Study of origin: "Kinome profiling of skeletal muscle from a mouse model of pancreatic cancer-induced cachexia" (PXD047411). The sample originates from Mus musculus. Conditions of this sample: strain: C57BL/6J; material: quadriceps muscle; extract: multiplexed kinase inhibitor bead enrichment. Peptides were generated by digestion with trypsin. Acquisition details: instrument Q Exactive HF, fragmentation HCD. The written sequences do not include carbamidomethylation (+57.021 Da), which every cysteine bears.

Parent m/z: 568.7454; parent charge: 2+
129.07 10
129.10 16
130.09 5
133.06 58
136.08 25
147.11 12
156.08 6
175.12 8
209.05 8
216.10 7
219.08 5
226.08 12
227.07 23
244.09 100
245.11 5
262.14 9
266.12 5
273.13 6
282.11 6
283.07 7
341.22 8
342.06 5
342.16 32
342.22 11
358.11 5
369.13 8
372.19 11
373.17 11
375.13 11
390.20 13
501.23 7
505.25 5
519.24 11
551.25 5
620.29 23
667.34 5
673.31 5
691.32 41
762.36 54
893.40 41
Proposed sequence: DQMAATEQDK
How sure: 0.99
Competing matches: n/a
Molecular formula: C44H73N13O20S | Calculated monoisotopic mass: 1135.4816 Da | Share of listed intensity explained: 65% | Cleavages seen: 8 of 9 | Taxon: Mus musculus | Neutral mass: 1135.476 Da
Marked peaks: y1 = 147.11, y2 = 262.14, y3 = 390.20, y4 = 519.24, y5 = 620.29, y6 = 691.32, y7 = 762.36, y8 = 893.40, b2 = 244.09, b3 = 375.13, y1-H2O = 129.10, y1-NH3 = 130.09, y2-NH3 = 245.11, y3-H2O = 372.19, y3-NH3 = 373.17, y4-H2O = 501.23, y6-H2O = 673.31, b2-H2O = 226.08, b2-NH3 = 227.07, b3-NH3 = 358.11, a2 = 216.10